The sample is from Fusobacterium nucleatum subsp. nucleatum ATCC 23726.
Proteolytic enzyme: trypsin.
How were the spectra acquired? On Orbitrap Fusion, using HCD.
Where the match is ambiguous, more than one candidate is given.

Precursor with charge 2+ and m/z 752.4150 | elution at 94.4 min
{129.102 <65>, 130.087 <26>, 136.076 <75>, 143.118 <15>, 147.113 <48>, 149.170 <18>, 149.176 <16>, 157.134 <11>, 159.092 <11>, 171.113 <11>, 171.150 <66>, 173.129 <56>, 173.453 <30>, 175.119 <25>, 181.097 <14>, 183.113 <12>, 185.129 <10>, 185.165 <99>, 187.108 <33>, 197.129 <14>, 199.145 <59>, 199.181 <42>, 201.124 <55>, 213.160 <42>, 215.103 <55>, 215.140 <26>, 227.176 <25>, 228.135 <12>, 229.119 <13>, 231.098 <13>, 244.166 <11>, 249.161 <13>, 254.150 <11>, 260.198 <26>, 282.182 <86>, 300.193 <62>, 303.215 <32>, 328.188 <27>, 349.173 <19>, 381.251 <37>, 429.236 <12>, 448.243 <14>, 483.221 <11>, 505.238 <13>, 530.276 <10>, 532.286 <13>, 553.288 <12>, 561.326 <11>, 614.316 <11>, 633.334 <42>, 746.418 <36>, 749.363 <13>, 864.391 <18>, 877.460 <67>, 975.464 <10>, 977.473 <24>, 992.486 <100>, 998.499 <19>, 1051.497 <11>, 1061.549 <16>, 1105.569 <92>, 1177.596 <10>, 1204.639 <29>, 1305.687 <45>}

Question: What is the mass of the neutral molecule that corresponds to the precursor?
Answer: Take the m/z, subtract 1.00728, multiply what remains by 2, and you get 1502.815 Da.

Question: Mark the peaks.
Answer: 992.486 is y8 | 185.165 is int. VI-CO | 1105.569 is y9 | 282.182 is b3-H2O | 877.460 is y7 | 171.150 is a2 | 129.102 is y1-H2O | 300.193 is b3 | 199.145 is b2 | 173.129 is int. VT-CO | 201.124 is int. VT | 147.113 is y1 | 1305.687 is y11 | 213.160 is int. VI | 633.334 is y5 | 381.251 is b4-H2O | 746.418 is y6 | 303.215 is y2 | 1204.639 is y10 | 328.188 is int. VID | 130.087 is y1-NH3 | 215.140 is int. IT | 197.129 is int. IT-H2O | 229.119 is int. ID | 532.286 is y4 | 183.113 is int. VT-H2O | 553.288 is y9^2 | 429.236 is int. TVID | 975.464 is y8-NH3

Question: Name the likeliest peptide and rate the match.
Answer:
#1 VVTVIDMITNDRK (confident, 99%)